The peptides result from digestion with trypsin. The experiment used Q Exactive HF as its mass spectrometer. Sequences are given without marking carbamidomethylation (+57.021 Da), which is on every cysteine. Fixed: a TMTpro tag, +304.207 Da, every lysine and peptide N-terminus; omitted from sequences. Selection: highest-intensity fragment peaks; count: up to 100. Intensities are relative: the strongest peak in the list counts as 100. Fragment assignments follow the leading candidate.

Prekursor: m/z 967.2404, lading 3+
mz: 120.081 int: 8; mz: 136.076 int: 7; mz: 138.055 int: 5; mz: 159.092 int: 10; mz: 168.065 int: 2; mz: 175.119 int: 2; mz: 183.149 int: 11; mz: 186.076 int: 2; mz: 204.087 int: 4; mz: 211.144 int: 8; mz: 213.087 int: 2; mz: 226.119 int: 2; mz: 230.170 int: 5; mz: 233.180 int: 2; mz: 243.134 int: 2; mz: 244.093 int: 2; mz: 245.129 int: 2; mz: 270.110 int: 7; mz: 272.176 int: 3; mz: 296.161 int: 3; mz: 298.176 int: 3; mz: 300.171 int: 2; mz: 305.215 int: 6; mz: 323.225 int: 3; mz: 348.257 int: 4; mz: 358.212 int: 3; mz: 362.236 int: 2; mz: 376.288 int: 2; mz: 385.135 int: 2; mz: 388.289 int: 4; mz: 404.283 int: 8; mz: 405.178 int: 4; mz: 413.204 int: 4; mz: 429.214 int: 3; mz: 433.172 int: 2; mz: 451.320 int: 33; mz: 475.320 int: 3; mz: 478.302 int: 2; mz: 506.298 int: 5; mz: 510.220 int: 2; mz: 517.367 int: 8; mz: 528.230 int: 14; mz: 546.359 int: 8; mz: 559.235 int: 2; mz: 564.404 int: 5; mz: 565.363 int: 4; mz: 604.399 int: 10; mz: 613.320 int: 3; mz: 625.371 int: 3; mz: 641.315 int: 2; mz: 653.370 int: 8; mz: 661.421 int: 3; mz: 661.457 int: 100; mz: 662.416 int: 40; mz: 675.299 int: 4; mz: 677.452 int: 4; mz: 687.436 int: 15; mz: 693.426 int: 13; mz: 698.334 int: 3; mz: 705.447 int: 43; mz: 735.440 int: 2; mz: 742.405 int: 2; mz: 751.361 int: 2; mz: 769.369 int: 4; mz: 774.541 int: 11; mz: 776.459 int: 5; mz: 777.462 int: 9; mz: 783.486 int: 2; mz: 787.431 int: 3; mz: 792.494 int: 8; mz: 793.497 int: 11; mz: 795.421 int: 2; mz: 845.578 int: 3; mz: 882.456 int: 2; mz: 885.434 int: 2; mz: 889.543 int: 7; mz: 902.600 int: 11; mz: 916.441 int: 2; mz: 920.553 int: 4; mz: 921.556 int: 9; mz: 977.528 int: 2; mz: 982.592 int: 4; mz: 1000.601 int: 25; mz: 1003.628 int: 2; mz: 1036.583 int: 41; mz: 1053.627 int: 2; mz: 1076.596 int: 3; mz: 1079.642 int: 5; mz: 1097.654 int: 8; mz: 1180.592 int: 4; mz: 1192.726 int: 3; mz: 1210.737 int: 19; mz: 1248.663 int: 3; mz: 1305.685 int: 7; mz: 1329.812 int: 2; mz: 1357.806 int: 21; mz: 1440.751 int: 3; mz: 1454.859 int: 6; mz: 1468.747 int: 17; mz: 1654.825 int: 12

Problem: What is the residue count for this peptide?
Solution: The peptide has 22 residues.

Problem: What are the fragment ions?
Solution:
y1 +K	451.320
y2 +I	564.404
y3 +P	661.457
y4 +I	774.541
y5 +A	845.578
y6 +G	902.600
b1 +V	404.283
b2 +I	517.367
b3 +S	604.399
b4 +T	705.447
b7 +PPT	1000.601
b8 +P	1097.654
b9 +I	1210.737
b10 +F	1357.806
b11 +P	1454.859
b4-H2O	687.436
b7-H2O	982.592
b8-H2O	1079.642
b9-H2O	1192.726
a1	376.288
a4	677.452
a10	1329.812
int(PI-CO)	183.149
int(PI)	211.144
int(FP)	245.129
int(TPP)	296.161
int(PIS)	298.176
int(PIF)	358.212
int(PISD)	413.204
int(PPTPI)	506.298
int(PISDD)	528.230
int(PISDDI)	641.315
int(PPTPIF)	653.370
immonium F	120.081
whole tag	305.215

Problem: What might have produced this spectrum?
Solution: VISTPPTPIFPISDDIGAIPIK, secure
Likely co-fragmented peptide: GLAFVQDPDGYWIEILNPNK/3 at m/z 966.53, with b2 475.320, b3 546.359, y2 565.363, y3 662.416, b4 693.426, y4 776.459, b5 792.494, y5 889.543, b6 920.553